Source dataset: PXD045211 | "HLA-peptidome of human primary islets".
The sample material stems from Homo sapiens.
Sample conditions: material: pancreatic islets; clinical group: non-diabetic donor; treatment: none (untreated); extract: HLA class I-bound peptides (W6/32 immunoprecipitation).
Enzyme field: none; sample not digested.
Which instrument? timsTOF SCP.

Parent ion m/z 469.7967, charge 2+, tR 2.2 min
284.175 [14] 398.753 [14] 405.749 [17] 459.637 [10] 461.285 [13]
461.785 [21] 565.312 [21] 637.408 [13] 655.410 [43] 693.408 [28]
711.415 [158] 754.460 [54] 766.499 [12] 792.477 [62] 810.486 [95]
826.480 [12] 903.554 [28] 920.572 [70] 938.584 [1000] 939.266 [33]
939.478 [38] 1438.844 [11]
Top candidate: KVGGSIIHK
Confidence in the match: 99%
Mods: none; Elemental formula: C42H75N13O11; Calculated monoisotopic mass: 937.5709 Da; Precursor mass error: +8.5 ppm; Matched intensity: 82%; Cleavages seen: 4 of 8; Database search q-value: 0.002; From protein: Epithelial sodium channel subunit gamma (SCNN1G, P51170); Protein positions: 181-189; Species: Homo sapiens; Measured neutral mass: 937.579 Da
What each peak is:
mz,ion
284.175,y2
711.415,y7
810.486,y8
405.749,y8 2+
655.410,b7
792.477,b8
693.408,y7-H2O
637.408,b7-H2O
461.285,parent-NH3 2+
938.584,parent